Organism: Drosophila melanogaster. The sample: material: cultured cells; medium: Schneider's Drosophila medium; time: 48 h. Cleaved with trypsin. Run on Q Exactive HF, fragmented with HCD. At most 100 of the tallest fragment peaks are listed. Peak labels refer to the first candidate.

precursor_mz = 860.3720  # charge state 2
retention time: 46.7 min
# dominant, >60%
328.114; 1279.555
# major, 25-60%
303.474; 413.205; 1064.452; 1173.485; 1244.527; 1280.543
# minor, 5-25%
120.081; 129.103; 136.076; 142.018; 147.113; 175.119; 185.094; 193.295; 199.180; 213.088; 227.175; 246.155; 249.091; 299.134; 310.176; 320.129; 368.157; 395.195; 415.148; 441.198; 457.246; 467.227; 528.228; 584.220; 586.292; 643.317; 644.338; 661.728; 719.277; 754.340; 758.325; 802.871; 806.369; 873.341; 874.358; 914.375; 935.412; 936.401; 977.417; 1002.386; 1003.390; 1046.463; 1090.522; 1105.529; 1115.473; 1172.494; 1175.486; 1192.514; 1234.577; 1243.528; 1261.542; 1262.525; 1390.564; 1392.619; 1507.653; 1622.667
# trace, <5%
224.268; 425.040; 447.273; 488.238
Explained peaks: [(147.113, "y1 +K"), (310.176, "y2 +Y"), (457.246, "y3 +F"), (586.292, "y4 +E"), (643.317, "y5 +G"), (806.369, "y6 +Y"), (935.412, "y7 +E"), (1064.452, "y8 +E"), (1192.514, "y9 +Q"), (1279.555, "y10 +S"), (1392.619, "y11 +I"), (1507.653, "y12 +D"), (754.340, "y12 2+"), (1622.667, "y13 +D"), (213.088, "b2 +PD"), (328.114, "b3 +D"), (441.198, "b4 +I"), (528.228, "b5 +S"), (914.375, "b8 +QEE"), (129.103, "y1-H2O"), (1046.463, "y8-H2O"), (1175.486, "y9-NH3"), (1261.542, "y10-H2O"), (1262.525, "y10-NH3"), (185.094, "a2"), (413.205, "a4"), (120.081, "imm. F"), (136.076, "imm. Y")]
Sequence: PDDISQEEYGEFYK
How sure: very high, 99%
Modifications: none; Formula: C77H106N16O29; Calculated monoisotopic mass: 1718.7312 Da; Mass error: -1.0 ppm; Matched intensity: 55%; Cleavages seen: 13 of 13; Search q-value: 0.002; Organism: Drosophila melanogaster; Order not fixed by the main ion series: none